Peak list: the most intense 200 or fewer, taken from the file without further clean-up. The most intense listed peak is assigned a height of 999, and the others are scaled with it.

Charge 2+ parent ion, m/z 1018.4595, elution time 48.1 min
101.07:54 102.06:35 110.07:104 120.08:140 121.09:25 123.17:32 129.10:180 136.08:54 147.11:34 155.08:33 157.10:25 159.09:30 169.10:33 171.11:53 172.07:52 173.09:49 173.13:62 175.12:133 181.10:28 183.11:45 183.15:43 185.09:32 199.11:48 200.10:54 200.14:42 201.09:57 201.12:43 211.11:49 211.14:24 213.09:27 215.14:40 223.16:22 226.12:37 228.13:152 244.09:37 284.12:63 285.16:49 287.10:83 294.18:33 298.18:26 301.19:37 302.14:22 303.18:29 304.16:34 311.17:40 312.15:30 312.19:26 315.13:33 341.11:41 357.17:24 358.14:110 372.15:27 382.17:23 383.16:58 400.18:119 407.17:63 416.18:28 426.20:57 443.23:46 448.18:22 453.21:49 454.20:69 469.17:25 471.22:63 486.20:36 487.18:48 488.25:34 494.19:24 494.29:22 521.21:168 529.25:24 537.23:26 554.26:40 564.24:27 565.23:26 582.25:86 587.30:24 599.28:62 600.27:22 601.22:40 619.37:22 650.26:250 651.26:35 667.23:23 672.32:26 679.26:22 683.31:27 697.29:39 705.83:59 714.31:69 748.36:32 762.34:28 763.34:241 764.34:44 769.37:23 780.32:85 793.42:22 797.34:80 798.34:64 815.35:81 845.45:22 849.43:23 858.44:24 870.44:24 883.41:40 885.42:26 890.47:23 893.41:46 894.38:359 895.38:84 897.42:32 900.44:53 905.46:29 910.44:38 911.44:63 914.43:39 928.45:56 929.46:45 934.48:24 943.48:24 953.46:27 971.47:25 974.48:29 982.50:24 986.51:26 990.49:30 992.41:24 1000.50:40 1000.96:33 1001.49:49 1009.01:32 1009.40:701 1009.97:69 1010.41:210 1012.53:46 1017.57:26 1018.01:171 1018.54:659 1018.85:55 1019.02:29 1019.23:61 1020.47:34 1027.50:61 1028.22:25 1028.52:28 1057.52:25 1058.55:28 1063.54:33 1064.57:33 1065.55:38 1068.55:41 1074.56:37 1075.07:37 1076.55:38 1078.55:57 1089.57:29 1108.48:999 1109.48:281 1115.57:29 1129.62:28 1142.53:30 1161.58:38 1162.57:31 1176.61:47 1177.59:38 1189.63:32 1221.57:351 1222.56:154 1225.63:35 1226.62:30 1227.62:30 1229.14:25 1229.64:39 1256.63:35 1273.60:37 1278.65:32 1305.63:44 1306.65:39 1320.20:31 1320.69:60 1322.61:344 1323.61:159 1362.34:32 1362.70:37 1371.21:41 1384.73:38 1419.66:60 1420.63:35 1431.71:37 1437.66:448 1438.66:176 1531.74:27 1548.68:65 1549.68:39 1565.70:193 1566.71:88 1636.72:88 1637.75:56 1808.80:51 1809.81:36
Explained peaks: [(175.12, "y1"), (304.16, "y2"), (407.17, "y3"), (521.21, "y4"), (650.26, "y5"), (763.34, "y6"), (894.38, "y7"), (1009.40, "y8"), (1108.48, "y9"), (1221.57, "y10"), (1322.61, "y11"), (1437.66, "y12"), (1565.70, "y13"), (1636.72, "y14"), (1808.80, "y16"), (228.13, "b2"), (285.16, "b3"), (400.18, "b4"), (471.22, "b5"), (599.28, "b6"), (714.31, "b7"), (815.35, "b8"), (928.45, "b9"), (1027.50, "b10"), (1142.53, "b11"), (1420.63, "y12-NH3"), (1548.68, "y13-NH3"), (211.11, "b2-NH3"), (382.17, "b4-H2O"), (383.16, "b4-NH3"), (453.21, "b5-H2O"), (454.20, "b5-NH3"), (582.25, "b6-NH3"), (697.29, "b7-NH3"), (797.34, "b8-H2O"), (910.44, "b9-H2O"), (200.14, "a2"), (443.23, "a5"), (900.44, "a9"), (172.07, "int NG"), (200.10, "int AQ"), (215.14, "int TI"), (244.09, "int QD"), (287.10, "int NGD"), (315.13, "int DAQ"), (358.14, "int NGDA"), (372.15, "int GDAQ"), (101.07, "imm(Q)"), (102.06, "imm(E)"), (651.26, "y5 13C"), (764.34, "y6 13C"), (798.34, "b8-H2O 13C"), (895.38, "y7 13C"), (929.46, "b9 13C"), (1010.41, "y8 13C"), (1109.48, "y9 13C"), (1222.56, "y10 13C"), (1323.61, "y11 13C"), (1438.66, "y12 13C"), (1549.68, "y13-NH3 13C"), (1566.71, "y13 13C"), (1809.81, "y16 13C")]
First choice: LNGDAQDTIVDMLENCER
Estimated confidence: 99%
Not ruled out: nothing close
Modified residues: none
Monoisotopic mass: 2034.8987 Da
Error: +2.8 ppm
Explained intensity: 57%
Protein: Uncharacterized protein (Amuc_1213, B2URF3)
Protein positions: 91-108
Taxon: Akkermansia muciniphila
Order taken from the database: L1-N2

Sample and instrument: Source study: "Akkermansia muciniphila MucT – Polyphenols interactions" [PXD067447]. This sample is of Akkermansia muciniphila ATCC BAA-835 origin. Experimental condition: strain: MucT (ATCC BAA-835); material: cells; medium: basal medium; treatment: vehicle control; time: 12 h. The proteins underwent trypsin digestion. Spectra were recorded on Orbitrap Exploris 480 using HCD fragmentation.